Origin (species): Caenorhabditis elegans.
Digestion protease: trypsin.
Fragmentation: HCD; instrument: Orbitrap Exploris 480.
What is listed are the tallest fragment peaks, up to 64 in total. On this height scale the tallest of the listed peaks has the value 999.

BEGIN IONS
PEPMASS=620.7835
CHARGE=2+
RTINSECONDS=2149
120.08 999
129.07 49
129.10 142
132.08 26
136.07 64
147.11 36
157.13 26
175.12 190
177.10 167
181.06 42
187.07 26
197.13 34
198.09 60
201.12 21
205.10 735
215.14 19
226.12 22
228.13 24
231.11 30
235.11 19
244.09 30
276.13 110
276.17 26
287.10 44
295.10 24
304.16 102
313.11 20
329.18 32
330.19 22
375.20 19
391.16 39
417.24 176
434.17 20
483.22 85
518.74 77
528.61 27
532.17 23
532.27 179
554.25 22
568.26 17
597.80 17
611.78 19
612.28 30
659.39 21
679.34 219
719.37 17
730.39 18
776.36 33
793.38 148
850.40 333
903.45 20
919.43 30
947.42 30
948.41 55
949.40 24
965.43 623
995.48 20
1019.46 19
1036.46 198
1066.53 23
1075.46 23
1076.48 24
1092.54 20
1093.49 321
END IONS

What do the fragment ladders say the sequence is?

The precursor has m/z 620.7835 and charge 2+, which gives a neutral mass of 1239.552 Da.

With water plus a proton (19.018) as the starting point, the y ladder from the C-terminus reads:
y1 175.12: +156.10 = R
y2 304.16: +129.04 = E
y3 417.24: +113.08 = L/I
y4 532.27: +115.03 = D
y5 679.34: +147.07 = F
y6 793.38: +114.04 = N
y7 850.40: +57.02 = G
y8 965.43: +115.03 = perhaps D
y9 1036.46: +71.03 = A
y10 1093.49: +57.03 = G
Gap between the last y ion and the whole peptide (MH+): 147.07 = F

The b series is read from the N-terminus and starts from a proton (1.007):
b2 205.10: +204.09 = possibly F + G
b3 276.13: +71.03 = A
b4 391.16: +115.03 = perhaps D

These steps get as far as FGA<gap 115.03>GNFDLER, leaving the gaps open. L = Leu or Ile.

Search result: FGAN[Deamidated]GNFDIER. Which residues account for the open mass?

115.03 = N[Deamidated] (calculated 115.027)
Total: 1239.552 Da calculated, 1239.552 Da from the precursor.

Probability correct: 99%
Marked peaks: imm F at 120.08 | int GA at 129.07 | y1+ at 175.12 | a2+ at 177.10 | int AN[Deamidated] at 187.07 | b2+ at 205.10 | int GAN[Deamidated] at 244.09 | b3+ at 276.13 | int N[Deamidated]GN at 287.10 | y2+ at 304.16 | b4+ at 391.16 | y3+ at 417.24 | y8++ at 483.22 | y9++ at 518.74 | y4+ at 532.27 | y5+ at 679.34 | y6-NH3+ at 776.36 | y6+ at 793.38 | y7+ at 850.40 | y8-H2O+ at 947.42 | y8-NH3+ at 948.41 | y8+ at 965.43 | y9+ at 1036.46 | y10+ at 1093.49